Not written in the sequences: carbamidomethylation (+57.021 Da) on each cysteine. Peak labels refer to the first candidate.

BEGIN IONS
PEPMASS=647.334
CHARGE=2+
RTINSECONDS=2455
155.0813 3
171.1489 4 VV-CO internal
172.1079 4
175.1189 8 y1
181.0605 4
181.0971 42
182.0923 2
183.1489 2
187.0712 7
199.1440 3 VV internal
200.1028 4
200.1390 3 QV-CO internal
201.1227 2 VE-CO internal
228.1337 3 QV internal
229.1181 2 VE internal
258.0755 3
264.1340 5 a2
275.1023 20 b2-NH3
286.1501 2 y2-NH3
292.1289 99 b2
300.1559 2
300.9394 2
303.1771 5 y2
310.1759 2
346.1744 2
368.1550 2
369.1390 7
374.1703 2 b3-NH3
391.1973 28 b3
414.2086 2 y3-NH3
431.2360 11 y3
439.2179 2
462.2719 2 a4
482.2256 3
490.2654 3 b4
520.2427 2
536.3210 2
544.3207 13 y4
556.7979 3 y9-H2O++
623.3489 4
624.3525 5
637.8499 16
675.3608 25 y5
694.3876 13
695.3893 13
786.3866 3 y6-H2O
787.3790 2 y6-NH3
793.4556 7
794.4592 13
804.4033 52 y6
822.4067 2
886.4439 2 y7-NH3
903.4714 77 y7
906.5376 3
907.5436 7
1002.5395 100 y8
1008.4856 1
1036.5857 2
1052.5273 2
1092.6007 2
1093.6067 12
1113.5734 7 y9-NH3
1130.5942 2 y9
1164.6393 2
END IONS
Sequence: YQVVEMLQQR
Reliability: 99%
Modified residues: none | Calculated mass: 1292.6547 Da | Bond coverage: 9 of 9 | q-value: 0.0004 | Neutral mass: 1292.653 Da

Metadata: Sample conditions: organism: Botrytis cinerea; strain: B05.10; material: mycelium; genotype: wild type; medium: YEPD; extract: anti-lactyllysine enriched tryptic peptides. The protease used was trypsin. Fragment spectra were generated by HCD and measured on Q Exactive HF.